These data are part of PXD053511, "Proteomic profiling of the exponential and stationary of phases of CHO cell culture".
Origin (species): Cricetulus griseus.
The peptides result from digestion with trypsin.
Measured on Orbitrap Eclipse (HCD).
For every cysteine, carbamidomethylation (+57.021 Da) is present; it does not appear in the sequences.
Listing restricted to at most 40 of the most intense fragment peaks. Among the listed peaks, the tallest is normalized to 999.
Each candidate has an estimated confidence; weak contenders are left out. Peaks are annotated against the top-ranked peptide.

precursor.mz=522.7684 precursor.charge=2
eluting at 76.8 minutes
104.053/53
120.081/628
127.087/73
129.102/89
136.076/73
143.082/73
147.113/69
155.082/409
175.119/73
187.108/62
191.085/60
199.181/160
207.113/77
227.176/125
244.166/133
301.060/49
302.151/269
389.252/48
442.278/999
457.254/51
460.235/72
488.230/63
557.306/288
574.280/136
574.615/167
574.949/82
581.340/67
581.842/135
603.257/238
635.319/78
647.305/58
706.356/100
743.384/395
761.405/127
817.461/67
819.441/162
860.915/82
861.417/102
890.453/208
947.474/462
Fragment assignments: y1 +R = 175.119; y4 +PIG = 442.278; y5 +D = 557.306; y6 +W = 743.384; y7 +F = 890.453; y8 +G = 947.474; b2 +PG = 155.082; b3 +F = 302.151; b4 +W = 488.230; b5 +D = 603.257; a2 = 127.087; a4 = 460.235; immonium F = 120.081
Likeliest peptide: PGFWDPIGR [99%]
Elemental formula: C50H69N13O12
Precursor mass error: +3.2 ppm
Intensity explained: 63%
Order not fixed by the main ion series: P6-G8